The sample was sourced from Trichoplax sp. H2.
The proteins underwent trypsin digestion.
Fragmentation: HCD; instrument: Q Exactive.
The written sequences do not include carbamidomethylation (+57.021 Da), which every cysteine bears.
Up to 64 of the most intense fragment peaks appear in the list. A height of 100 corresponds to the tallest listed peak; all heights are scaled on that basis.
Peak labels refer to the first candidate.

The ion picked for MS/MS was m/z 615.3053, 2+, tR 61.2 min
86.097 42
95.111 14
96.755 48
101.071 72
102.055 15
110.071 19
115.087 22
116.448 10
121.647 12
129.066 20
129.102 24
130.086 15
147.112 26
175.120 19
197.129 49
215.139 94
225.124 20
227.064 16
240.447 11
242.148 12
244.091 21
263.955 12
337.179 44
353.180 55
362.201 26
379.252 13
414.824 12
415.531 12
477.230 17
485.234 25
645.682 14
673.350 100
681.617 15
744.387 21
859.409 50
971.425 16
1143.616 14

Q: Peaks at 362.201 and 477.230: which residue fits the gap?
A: The residue matching the gap of 115.029 is aspartate (D), residue mass 115.027.

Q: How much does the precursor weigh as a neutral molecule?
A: 1228.596 Da, obtained as 2 × (m/z − 1.00728).

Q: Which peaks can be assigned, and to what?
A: y1 +K 147.11, y3 +NT 362.20, y4 +D 477.23, y6 +PV 673.35, y6(2+) 337.18, y7 +A 744.39, y8 +D 859.41, y1-H2O 129.10, y1-NH3 130.09, y9-H2O(2+) 485.23, b2-H2O 225.12, b3-H2O 353.18, a1 102.06, a2 215.14, int(PV) 197.13, int(IQ) 242.15, int(QD) 244.09, imm(L/I) 86.10, imm(Q) 101.07

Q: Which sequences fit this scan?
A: EIQDAPVDNTK [0.99]

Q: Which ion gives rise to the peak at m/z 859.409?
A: You are looking at y8 at m/z 859.409, which corresponds to the last 8 residues (DAPVDNTK), charge 1+.

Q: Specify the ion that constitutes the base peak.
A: The annotation at m/z 673.350 is y6, which stands for the last 6 residues (PVDNTK), charge 1+.